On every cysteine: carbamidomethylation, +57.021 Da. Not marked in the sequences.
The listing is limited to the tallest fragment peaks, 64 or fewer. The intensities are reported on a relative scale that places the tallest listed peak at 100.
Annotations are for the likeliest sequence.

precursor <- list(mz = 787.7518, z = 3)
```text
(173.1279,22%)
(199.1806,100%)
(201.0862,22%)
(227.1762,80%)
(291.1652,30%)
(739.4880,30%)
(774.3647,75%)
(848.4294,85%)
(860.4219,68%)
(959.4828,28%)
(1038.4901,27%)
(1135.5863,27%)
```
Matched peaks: {"291.1652": "y3", "848.4294": "y8", "1135.5863": "y11", "227.1762": "b2", "959.4828": "y19-NH3^2", "199.1806": "a2", "201.0862": "int. AE"}
Proposed peptide: IIAEDAILATNTSSLSVEEIGSK, probability 0.60
Observed mass: 2360.234 Da

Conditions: Organism(s): Microbacterium sp. Sample conditions: strain: HG3. Digested with trypsin. The instrument used was Q Exactive HF.